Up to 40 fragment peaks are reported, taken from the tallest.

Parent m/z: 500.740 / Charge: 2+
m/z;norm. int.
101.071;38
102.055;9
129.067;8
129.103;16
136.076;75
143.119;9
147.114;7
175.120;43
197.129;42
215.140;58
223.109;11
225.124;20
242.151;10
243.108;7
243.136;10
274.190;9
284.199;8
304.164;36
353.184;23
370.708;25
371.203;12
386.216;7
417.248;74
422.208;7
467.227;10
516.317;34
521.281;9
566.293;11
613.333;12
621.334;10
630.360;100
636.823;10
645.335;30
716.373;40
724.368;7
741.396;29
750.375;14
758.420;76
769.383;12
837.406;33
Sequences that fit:
#1 YSETEMLK: high, 98%
Modified residues: none; Formula: C43H69N9O16S; Calculated monoisotopic mass: 999.4583 Da; Bonds covered: 4 of 7; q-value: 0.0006; Protein: Probable butyrate kinase (buk, A0A8S0WVZ8); Location: 266-273; Order taken from the database: T4-L7
Fragment assignments:
ion	m/z
Imm-Y	136.076
y7	837.406
y1-H2O	129.103
y6	750.375
a2	223.109
y5	621.334
Imm-E	102.055
y1	147.114

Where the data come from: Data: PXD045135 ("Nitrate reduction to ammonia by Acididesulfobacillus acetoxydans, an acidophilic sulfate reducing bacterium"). Source species: Acididesulfobacillus acetoxydans. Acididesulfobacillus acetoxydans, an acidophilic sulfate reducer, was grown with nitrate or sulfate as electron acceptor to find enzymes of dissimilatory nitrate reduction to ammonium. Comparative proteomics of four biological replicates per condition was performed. Sample details: strain: DSM 29876; material: cells; medium: anoxic basal medium with glycerol and yeast extract; time: mid-exponential phase; treatment: nitrate as electron acceptor (20 mM nitrate). Digestion enzyme: trypsin. Fragment spectra were generated by HCD and measured on Orbitrap Exploris 480.